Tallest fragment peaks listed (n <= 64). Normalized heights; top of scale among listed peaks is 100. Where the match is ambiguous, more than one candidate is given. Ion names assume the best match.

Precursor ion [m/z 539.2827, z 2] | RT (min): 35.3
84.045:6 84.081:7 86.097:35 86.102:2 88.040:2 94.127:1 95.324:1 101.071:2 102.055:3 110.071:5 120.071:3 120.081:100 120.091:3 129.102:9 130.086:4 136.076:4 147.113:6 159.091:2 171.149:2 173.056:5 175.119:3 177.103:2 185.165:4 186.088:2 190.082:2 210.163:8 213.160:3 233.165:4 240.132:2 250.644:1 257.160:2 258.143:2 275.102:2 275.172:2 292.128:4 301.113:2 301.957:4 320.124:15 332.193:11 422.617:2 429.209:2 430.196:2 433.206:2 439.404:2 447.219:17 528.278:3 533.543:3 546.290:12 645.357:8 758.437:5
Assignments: 147.113: y1+ +K, 275.172: y2+ +Q, 332.193: y3+ +G, 447.219: y4+ +N[+0.9840], 546.290: y5+ +V, 645.357: y6+ +V, 758.437: y7+ +L, 173.056: b2+ +DG, 320.124: b3+ +F, 433.206: b4+ +L, 129.102: y1-H2O+, 130.086: y1-NH3+, 257.160: y2-H2O+, 258.143: y2-NH3+, 429.209: y4-H2O+, 430.196: y4-NH3+, 88.040: a1+, 292.128: a3+, 185.165: LV-CO internal, 186.088: GQ internal, 213.160: LV internal, 301.113: N[+0.9840]GQ internal, 84.045: imm(Q-NH3), 84.081: imm(K-NH3), 86.097: imm(L/I), 101.071: imm(Q), 120.081: imm(F)
Best hit: DGFLVVN[+0.9840]GQK
Conf.: 99%
Modifications: deamidation on N7; Elemental formula: C48H76N12O16; Monoisotopic mass: 1076.5502 Da; Precursor error: +0.6 ppm; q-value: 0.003; Measured neutral mass: 1076.551 Da; Order not shown by the fragments: D1-G2

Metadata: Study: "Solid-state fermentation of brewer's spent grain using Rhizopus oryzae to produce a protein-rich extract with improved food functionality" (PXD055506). The study's record names Hordeum vulgare and Rhizopus arrhizus. Brewer's spent grain, a brewing side stream, was fermented in solid state with the edible fungus Rhizopus oryzae to make a protein-rich extract for food use. Proteomics characterised the protein composition of raw and fermented spent grain and of protein extracts made from fermented and non-fermented grain, including different fermentation times. Enzyme used for proteolysis: trypsin. Instrument = Q Exactive HF; fragmentation = HCD.